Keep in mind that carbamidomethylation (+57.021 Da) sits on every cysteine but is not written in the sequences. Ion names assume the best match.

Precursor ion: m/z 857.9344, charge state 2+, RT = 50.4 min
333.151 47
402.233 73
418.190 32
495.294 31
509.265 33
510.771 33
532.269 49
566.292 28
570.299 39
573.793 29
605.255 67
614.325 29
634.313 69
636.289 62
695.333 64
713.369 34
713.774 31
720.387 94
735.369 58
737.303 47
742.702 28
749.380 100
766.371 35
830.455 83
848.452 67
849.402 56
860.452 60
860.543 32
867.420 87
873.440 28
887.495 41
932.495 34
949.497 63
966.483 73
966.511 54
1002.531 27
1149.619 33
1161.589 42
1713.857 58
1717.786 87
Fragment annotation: 532.269 is y5 | 636.289 is b6 | 695.333 is y6 | 749.380 is b7 | 766.371 is y7 | 848.452 is b8 | 849.402 is y8-H2O | 867.420 is y8 | 949.497 is b9 | 966.483 is y9 | 1002.531 is b10-H2O
Rank 1: AYTTAQLVTAYTNANL, probability 90%
Elemental formula: C76H119N19O26
Calculated monoisotopic mass: 1713.8574 Da
Matched intensity: 34%
Backbone bonds with an ion: 6 of 15
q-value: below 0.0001
From protein: S-layer protein (rsaA, P35828)
Position in protein: 2-17
Neutral mass: 1713.854 Da
Termini: one end was not made by the enzyme

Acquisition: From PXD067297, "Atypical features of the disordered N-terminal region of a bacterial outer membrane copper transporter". Sample source (organism): Caulobacter vibrioides NA1000. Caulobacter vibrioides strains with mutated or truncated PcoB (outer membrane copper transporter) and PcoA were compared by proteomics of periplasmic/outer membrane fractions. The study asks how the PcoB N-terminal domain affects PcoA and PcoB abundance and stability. Sample conditions: strain: NA1000; medium: PYE. Proteolysis was carried out with trypsin. Mass spectrometer used: timsTOF Pro.